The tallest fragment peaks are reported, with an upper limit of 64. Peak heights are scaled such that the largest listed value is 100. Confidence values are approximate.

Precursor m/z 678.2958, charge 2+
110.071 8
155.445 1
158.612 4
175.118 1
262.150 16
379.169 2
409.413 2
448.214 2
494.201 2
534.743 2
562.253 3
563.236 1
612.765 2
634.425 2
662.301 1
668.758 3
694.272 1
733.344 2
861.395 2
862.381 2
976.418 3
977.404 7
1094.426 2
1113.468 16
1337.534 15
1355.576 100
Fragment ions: 175.118: y1+; 379.169: y3+; 494.201: y4+; 1113.468: y9+; 733.344: b6+; 862.381: b7+; 977.404: b8+; 1355.576: parent+
Peptide call: ELRKCCEDGM(ox)R (confident, 99%)
PTMs: oxidation on M10
Chemical formula: C51H90N18O19S3
Monoisotopic mass: 1354.5792 Da
Precursor error: -1.6 ppm
From protein: Complement C3 (C3, P01024)
Protein's organism: Homo sapiens
Order not shown by the fragments: E1-L2, R3-C6, G9-M10

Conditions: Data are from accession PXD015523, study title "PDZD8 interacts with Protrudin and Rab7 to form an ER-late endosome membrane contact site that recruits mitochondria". The sample derives from Homo sapiens. Experimental condition: strain: HCT116; material: cells; treatment: DSP crosslinking; extract: immunoprecipitation, on-bead tryptic digest. Proteins were proteolysed with trypsin. MS/MS acquired on Q Exactive Plus. Processing: isotope clusters collapsed and converted to charge 1; other peaks left as measured.